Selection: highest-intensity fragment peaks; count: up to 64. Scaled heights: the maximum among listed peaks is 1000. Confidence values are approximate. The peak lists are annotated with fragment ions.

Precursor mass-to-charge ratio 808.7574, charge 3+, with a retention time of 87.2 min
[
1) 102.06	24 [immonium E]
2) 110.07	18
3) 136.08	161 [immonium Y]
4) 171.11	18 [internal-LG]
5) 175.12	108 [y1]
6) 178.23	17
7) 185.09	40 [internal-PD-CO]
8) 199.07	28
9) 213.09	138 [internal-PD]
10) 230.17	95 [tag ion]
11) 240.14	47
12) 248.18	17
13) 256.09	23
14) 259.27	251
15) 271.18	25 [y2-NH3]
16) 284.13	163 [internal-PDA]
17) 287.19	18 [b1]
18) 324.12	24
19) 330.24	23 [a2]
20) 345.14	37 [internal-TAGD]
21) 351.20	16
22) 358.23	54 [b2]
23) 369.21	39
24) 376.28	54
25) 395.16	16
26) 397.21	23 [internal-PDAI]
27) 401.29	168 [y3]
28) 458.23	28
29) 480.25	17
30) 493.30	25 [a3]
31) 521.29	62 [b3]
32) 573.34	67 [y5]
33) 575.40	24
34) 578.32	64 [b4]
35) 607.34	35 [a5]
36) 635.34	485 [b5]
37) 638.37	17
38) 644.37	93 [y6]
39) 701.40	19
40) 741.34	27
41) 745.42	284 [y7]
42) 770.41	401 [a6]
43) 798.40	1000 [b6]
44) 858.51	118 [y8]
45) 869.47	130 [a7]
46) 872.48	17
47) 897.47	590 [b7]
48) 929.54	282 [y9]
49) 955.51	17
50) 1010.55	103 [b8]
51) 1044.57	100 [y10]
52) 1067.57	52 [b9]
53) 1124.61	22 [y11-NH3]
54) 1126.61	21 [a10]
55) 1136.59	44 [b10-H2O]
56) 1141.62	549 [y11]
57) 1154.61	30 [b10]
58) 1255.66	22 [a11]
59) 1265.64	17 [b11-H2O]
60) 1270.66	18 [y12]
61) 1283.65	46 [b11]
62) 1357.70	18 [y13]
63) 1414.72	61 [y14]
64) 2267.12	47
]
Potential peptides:
#1 (tmt)-GAYGGYVLGSEPDAITAGDIIR [high]
PTMs: a TMT 6/10/11-plex tag on the N-terminus
Formula: C105[13C]4H171N26[15N]O35
Error: -1.3 ppm
Share of listed intensity explained: 88%
Bonds covered: 19 of 21
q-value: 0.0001
Species: Bacillus subtilis

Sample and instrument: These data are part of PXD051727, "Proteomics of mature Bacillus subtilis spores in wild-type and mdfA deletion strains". Sample origin: Bacillus subtilis PY79. Conditions of this sample: strain: PY79; material: mature spores; extract: high pH reversed-phase peptide fraction; fraction: 3. Proteins were subjected to digestion with trypsin. The instrument in this experiment was Orbitrap Fusion.